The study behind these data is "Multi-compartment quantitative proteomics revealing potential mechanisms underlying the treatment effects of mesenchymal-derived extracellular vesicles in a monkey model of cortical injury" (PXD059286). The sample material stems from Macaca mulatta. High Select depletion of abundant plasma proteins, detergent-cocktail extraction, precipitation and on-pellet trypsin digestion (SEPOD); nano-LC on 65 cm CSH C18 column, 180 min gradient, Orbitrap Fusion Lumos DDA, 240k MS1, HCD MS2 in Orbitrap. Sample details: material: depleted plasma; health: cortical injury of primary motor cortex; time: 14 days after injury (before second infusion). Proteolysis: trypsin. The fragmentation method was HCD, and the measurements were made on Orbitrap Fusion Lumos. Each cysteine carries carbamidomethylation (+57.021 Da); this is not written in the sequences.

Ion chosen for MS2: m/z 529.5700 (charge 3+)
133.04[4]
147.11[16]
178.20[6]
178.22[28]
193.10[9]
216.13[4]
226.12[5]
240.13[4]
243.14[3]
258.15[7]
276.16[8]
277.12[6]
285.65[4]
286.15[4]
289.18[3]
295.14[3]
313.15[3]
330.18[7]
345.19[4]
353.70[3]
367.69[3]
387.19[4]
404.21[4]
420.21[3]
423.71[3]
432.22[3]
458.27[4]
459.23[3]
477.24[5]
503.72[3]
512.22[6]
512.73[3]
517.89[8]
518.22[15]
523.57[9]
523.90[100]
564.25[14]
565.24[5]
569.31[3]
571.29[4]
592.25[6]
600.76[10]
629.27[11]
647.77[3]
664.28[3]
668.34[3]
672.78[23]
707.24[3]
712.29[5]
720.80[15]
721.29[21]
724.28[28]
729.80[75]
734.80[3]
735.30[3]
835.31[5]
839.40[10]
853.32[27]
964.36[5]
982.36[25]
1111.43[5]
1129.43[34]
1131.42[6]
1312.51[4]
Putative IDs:
  KNSKFEECCQEK 99%
Molecular formula: C64H103N19O24S2
Calculated mass: 1585.6865 Da
Error: +1.1 ppm
Intensity explained: 75%
Bonds covered: 11 of 11
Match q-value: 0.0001
Protein match: Vitamin D-binding protein (GC, F6WR51)
Organism: Macaca mulatta
Precursor neutral mass: 1585.688 Da
Residues the ladder does not order: none
Interpreted peaks: 133.04: imm(C(cam)), 147.11: y1+, 216.13: int SK, 226.12: b2-NH3+, 243.14: b2+, 258.15: y2-H2O+, 276.16: y2+, 277.12: int FE, 313.15: b3-NH3+, 330.18: b3+, 367.69: b6++, 387.19: y3-NH3+, 404.21: y3+, 423.71: b7-NH3++, 432.22: b7++, 458.27: b4+, 477.24: int NSKF, 503.72: b8-NH3++, 523.57: prec-H2O+++, 523.90: prec-NH3+++, 564.25: y4+, 592.25: b9++, 629.27: y9++, 647.77: b10-NH3++, 672.78: y10++, 712.29: b11-NH3++, 720.80: b11++, 721.29: y11-NH3++, 724.28: y5+, 729.80: y11++, 835.31: y6-H2O+, 853.32: y6+, 964.36: y7-H2O+, 982.36: y7+, 1129.43: y8+